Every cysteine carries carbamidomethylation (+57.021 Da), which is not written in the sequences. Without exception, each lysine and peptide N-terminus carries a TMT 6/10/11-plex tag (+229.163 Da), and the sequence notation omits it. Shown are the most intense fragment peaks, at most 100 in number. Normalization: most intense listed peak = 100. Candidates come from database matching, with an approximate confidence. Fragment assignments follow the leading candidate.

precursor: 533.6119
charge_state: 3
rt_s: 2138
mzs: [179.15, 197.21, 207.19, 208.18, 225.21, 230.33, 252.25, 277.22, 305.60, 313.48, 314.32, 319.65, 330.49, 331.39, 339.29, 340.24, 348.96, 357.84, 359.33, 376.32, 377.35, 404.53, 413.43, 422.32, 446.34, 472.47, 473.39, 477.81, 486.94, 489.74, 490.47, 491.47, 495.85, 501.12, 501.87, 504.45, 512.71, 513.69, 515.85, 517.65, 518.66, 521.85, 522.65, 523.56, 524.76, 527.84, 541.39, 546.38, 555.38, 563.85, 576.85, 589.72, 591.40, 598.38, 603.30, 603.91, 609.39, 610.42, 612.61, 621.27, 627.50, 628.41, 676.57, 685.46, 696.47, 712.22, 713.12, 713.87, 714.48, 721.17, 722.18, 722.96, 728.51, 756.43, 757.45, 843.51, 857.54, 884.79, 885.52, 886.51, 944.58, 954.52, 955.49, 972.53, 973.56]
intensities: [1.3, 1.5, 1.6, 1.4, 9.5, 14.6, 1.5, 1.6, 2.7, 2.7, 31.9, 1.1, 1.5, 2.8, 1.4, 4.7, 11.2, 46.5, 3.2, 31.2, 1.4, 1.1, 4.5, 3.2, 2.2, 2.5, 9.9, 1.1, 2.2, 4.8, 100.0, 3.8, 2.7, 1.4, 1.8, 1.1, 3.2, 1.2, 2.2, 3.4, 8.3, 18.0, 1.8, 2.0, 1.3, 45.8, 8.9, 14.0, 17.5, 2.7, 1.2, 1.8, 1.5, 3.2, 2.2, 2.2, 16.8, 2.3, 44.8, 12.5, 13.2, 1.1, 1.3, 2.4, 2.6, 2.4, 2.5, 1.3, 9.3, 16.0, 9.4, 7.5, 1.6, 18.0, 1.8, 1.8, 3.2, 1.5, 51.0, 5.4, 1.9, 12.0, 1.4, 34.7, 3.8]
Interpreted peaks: y1 +K (376.32) | y2 +N (490.47) | y3 +H (627.50) | y3^2 (314.32) | y4 +S (714.48) | y4^2 (357.84) | y5^2 +E (422.32) | y6^2 +F (495.85) | y8^2 +SY (621.27) | b2 +ES (446.34) | b3 +Y (609.39) | b4 +F (756.43) | b5 +E (885.52) | b6 +S (972.53) | b7^2 +H (555.38) | b8^2 +N (612.61) | y2-H2O (472.47) | y2-NH3 (473.39) | y4-H2O (696.47) | y4-H2O^2 (348.96) | b6-H2O (954.52) | b7-H2O^2 (546.38) | b8-H2O^2 (603.30) | precursor-H2O^3 (527.84) | y1 iso1 (377.35) | y2 iso1 (491.47) | y3 iso1 (628.41) | b4 iso1 (757.45) | b5 iso1 (886.51) | b6-H2O iso1 (955.49)
Possible sequences:
* ESYFESHNK (0.99)
Modified residues: only the fixed ones | Molecular formula: C66[13C]8H109N15[15N]2O22 | Monoisotopic mass: 1597.8142 Da | Precursor error: -0.2 ppm | Intensity explained: 74% | Cleavages seen: 8 of 8 | Protein: Peregrin (BRPF1, P55201) | Location: 255-263 | Protein's organism: Homo sapiens | Order taken from the database: none

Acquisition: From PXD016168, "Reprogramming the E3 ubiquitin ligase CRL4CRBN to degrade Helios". The biological material was derived from Homo sapiens. Recorded for this sample: run type: fraction series; strain: Jurkat; material: cells; health: T-cell acute lymphoblastic leukemia cell line; time: 4 hours; tmt channels: vehicle (DMSO) x3, ALV1 1 µM, ALV2 1 µM; fraction: 19. Cleavage enzyme: trypsin. The fragmentation method was CID, and the measurements were made on Orbitrap Fusion Lumos. Fragments were measured at unit resolution, so match them within 0.5 m/z.